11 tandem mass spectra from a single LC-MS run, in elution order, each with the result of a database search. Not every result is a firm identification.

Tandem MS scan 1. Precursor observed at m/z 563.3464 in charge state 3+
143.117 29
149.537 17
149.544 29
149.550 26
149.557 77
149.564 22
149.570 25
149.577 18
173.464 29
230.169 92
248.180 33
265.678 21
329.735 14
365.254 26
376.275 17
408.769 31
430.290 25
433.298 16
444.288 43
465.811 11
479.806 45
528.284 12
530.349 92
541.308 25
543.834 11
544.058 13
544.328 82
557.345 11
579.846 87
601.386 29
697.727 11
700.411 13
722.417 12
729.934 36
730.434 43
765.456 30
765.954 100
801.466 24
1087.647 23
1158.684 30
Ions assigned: -
Best match: unassigned

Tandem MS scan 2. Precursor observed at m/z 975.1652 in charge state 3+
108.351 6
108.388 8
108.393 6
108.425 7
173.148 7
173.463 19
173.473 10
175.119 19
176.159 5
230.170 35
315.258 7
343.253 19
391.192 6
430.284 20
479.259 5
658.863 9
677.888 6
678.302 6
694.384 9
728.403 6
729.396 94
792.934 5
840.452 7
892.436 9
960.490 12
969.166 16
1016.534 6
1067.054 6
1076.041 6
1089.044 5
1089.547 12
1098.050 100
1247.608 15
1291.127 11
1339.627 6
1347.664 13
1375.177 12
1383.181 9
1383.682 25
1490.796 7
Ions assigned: -
Best match: no peptide assigned

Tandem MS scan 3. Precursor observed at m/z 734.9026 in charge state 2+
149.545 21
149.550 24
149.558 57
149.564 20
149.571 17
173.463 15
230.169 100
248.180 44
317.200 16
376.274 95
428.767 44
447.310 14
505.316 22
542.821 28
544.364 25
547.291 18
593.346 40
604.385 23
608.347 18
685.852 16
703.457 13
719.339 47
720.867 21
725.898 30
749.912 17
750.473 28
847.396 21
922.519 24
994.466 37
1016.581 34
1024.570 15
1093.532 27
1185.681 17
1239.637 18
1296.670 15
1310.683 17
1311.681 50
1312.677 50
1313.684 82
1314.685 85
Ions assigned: 230.17 = intact tag | 317.20 = b1 | 376.27 = y1 | 547.29 = b3 | 719.34 = b5 | 725.90 = precursor-H2O^2 | 750.47 = y4 | 847.40 = b6 | 922.52 = y6 | 994.47 = b7 | 1093.53 = b8
Best match: [TMT6plex]-STEGN[Deamidated]QFVK[TMT6plex], probability 0.98

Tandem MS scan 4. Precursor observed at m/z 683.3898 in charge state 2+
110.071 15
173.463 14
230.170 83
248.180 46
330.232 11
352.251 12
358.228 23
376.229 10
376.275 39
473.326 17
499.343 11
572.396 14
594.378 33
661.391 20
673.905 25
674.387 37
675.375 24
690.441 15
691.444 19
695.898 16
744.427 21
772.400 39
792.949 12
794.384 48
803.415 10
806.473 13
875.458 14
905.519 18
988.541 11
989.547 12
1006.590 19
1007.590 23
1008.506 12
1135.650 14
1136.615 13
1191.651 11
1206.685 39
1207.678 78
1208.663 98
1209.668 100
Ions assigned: 230.17 = intact tag | 376.28 = y1 | 473.33 = y2 | 572.40 = y3 | 674.39 = precursor-H2O^2 | 794.38 = b5 | 875.46 = b6-H2O
Best match: [TMT6plex]-ALNEDVPK[TMT6plex], carrying a sodium ion in place of a proton (+21.982 Da) at an undetermined site, probability 0.40

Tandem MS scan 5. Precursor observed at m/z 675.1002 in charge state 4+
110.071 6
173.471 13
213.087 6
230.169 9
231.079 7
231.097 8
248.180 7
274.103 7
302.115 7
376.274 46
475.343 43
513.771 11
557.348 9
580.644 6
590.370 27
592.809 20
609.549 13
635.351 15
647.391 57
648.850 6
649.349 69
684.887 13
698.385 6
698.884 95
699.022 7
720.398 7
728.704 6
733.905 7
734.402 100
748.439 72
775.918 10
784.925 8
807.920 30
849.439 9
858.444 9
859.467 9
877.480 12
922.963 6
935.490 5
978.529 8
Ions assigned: 230.17 = intact tag | 274.10 = internal-TGD | 376.27 = y1 | 475.34 = y2 | 557.35 = b3 | 590.37 = y3 | 647.39 = y4 | 748.44 = y5 | 775.92 = y13^2 | 859.47 = y6-H2O | 877.48 = y6 | 978.53 = y7
Best match: [TMT6plex]-VLDM[Oxidation]RDD[Carbamidomethyl]GTIVAMTETGDVK[TMT6plex], probability 0.15; else [TMT6plex]-VLDM[Oxidation]RD[Carbamidomethyl]DGTIVAMTETGDVK[TMT6plex], probability 0.15; else [TMT6plex]-VLDM[Oxidation]RDDGTIVAM[Carbamidomethyl]TETGDVK[TMT6plex], probability 0.05
The doubt is over which residue is modified.

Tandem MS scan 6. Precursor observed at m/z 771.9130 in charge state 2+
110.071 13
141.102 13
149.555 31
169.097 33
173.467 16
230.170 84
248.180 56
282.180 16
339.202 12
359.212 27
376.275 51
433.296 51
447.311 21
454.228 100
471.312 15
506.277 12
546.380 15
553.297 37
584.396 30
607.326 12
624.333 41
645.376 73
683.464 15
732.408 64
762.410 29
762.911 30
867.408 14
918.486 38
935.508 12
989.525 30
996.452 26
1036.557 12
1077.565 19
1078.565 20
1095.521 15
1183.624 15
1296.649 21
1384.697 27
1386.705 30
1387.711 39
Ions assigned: 230.17 = intact tag | 359.21 = b1 | 376.28 = y1 | 447.31 = y2 | 506.28 = b2 | 546.38 = y3 | 607.33 = b3 | 762.41 = precursor-H2O^2 | 762.91 = precursor-NH3^2 | 867.41 = b5 | 918.49 = y6-NH3 | 935.51 = y6 | 996.45 = b6 | 1036.56 = y7 | 1095.52 = b7 | 1183.62 = y8
Best match: [TMT6plex]-EFTMEEVAK[TMT6plex] isolated at M+1, probability 0.90

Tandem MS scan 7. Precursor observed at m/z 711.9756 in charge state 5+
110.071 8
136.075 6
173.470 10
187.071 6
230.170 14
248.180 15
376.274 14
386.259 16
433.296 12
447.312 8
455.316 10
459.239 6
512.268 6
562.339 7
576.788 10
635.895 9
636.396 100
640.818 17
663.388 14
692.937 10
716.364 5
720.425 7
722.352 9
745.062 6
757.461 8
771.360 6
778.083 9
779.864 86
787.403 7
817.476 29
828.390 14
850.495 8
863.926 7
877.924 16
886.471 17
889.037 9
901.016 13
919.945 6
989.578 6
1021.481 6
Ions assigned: 110.07 = imm H | 136.08 = imm Y | 187.07 = internal-DA | 230.17 = intact tag | 376.27 = y1 | 447.31 = y2 | 455.32 = internal-PK[TMT6plex] | 512.27 = b7^2 | 576.79 = b8^2 | 636.40 = y7^2 | 640.82 = b9^2 | 692.94 = y8^2 | 716.36 = b4 | 720.43 = y4 | 722.35 = b10^2 | 757.46 = y9^2 | 779.86 = b11^2 | 787.40 = b5 | 817.48 = y5 | 828.39 = b12^2 | 850.50 = y11^2 | 877.92 = b13^2 | 886.47 = b6 | 901.02 = y12^2 | 1021.48 = b16^2
Best match: [TMT6plex]-EEIDAVHEQYDPVTGEELPK[TMT6plex]PSWAK[TMT6plex] isolated at M+1, probability 0.99

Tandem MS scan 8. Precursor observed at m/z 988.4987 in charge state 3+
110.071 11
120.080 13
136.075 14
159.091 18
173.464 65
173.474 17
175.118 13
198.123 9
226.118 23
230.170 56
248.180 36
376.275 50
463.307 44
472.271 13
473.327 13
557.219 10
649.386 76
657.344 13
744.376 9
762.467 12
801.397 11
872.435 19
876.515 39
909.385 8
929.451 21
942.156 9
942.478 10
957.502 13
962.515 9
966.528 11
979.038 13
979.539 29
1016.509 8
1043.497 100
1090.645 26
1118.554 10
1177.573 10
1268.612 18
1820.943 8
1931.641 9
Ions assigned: 136.08 = imm Y | 159.09 = imm W | 198.12 = internal-PQ-CO | 226.12 = internal-PQ | 230.17 = intact tag | 376.28 = y1 | 463.31 = y2 | 557.22 = internal-PQSED | 649.39 = y3 | 657.34 = b3 | 744.38 = b4 | 762.47 = y4 | 801.40 = b5 | 872.44 = b6 | 876.52 = y5 | 929.45 = b7 | 1043.50 = b8 | 1090.65 = y7 | 1268.61 = b10
Best match: [TMT6plex]-YYTSGAGNPQSEDC[Carbamidomethyl]LTLNIWSK[TMT6plex] isolated at M+1, probability 0.90

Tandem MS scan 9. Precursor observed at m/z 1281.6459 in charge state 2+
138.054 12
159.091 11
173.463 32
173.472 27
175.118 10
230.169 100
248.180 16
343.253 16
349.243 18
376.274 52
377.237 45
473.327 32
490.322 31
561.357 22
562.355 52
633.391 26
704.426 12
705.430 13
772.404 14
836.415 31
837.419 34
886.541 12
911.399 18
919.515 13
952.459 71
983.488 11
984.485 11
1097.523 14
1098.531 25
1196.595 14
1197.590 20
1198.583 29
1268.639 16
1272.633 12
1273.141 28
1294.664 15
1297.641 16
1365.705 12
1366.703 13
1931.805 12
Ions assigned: 159.09 = imm W | 230.17 = intact tag | 349.24 = a1 | 376.27 = y1 | 377.24 = b1 | 490.32 = b2 | 561.36 = b3 | 562.36 = y2 | 633.39 = y3 | 704.43 = y4 | 705.43 = y4+i | 836.42 = b5 | 837.42 = b5+i | 919.52 = y6 | 983.49 = b6 | 984.49 = b6+i | 1097.52 = b7 | 1098.53 = b7+i | 1196.60 = b8 | 1197.59 = b8+i | 1198.58 = b8+2i
Best match: [TMT6plex]-FIAC[Carbamidomethyl]DFNVASSEANTAAWK[TMT6plex] isolated at M+2, probability 0.98

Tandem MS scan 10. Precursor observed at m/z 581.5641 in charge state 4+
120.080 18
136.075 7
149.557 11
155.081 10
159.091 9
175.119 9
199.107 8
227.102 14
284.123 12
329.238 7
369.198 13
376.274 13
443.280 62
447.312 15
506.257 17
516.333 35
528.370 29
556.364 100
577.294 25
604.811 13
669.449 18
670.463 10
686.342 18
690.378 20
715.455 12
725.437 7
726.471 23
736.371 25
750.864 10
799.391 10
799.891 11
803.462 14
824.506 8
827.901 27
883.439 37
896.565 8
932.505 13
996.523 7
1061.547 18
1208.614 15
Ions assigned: 120.08 = imm F | 136.08 = imm Y | 155.08 = internal-GP | 175.12 = y1 | 199.11 = internal-PE-CO | 227.10 = internal-PE | 284.12 = internal-GPE | 329.24 = b1 | 369.20 = y2 | 443.28 = b2 | 506.26 = y3 | 528.37 = a3 | 556.36 = b3 | 577.29 = y4 | 604.81 = y9^2 | 669.45 = b4 | 686.34 = y10^2 | 690.38 = y5 | 726.47 = b5 | 750.86 = y11^2 | 799.39 = y12^2 | 799.89 = y12^2+i | 803.46 = y6 | 827.90 = y13^2 | 932.51 = y7 | 1061.55 = y8 | 1208.61 = y9
Best match: [TMT6plex]-VNILGPEYFEELLAHH[Carbamidomethyl]R, probability 0.70

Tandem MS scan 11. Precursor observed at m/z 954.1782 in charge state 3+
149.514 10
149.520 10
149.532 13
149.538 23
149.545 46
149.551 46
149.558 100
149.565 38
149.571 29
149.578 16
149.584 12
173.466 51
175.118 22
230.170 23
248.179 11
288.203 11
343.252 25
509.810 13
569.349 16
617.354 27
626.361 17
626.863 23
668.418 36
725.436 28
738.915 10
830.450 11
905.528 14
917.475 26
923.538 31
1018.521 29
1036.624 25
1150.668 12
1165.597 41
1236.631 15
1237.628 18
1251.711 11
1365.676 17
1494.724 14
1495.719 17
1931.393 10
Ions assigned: 175.12 = y1 | 230.17 = intact tag | 288.20 = y2 | 343.25 = b1 | 569.35 = b3 | 668.42 = b4 | 725.44 = b5 | 830.45 = y6 | 905.53 = b7-H2O | 917.48 = y7 | 923.54 = b7 | 1018.52 = y8 | 1036.62 = b8 | 1150.67 = b9 | 1165.60 = y9 | 1236.63 = y10 | 1237.63 = y10+i | 1251.71 = b10 | 1365.68 = y11 | 1494.72 = y12 | 1495.72 = y12+i
Best match: [TMT6plex]-LPEVGPTLNTLEEAFTSENWIIR isolated at M+2, probability 0.99

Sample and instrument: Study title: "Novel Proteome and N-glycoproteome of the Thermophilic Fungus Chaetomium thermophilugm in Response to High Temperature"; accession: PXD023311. Taxon: Thermochaetoides thermophila. Sample details: strain: CGMCC 3.17990; material: mycelium; medium: CCM medium; time: 3 days growth; temperature: 30, 50 and 55 °C mixed in one TMT set; fraction: 9. Proteolysis: trypsin. Which instrument and fragmentation? Q Exactive Plus and HCD.